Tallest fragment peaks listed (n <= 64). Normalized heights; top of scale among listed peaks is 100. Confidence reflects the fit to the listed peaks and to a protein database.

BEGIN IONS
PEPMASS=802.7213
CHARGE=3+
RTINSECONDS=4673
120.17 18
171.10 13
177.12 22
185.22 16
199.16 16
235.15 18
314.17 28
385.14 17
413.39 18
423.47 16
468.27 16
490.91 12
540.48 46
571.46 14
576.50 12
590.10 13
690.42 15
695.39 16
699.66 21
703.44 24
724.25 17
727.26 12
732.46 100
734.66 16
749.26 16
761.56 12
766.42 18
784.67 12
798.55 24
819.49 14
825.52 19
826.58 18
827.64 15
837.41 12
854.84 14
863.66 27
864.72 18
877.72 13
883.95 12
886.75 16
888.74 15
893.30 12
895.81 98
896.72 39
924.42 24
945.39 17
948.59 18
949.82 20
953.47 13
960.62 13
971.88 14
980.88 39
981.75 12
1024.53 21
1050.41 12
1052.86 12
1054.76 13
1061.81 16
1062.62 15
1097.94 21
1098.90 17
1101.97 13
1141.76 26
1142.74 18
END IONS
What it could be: {"GFPTDVPPHTYAVAQTAM[+15.9949]DMLK": "50%", "GFPTDVPPHTYAVAQTAMDM[+15.9949]LK": "50%"}
Assignments (best match): 724.25 y6, 825.52 y7, 413.39 y7 2+, 953.47 y8, 1024.53 y9, 798.55 y14 2+, 895.81 y16 2+, 945.39 y17 2+, 1101.97 y20 2+, 948.59 b9, 877.72 b17 2+, 177.12 a2, 120.17 imm. F

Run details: The sample analysed here came from Toxoplasma gondii. Proteolytic enzyme: trypsin. Instrument | Orbitrap Eclipse. Expect fragment mass errors of up to 0.5 m/z.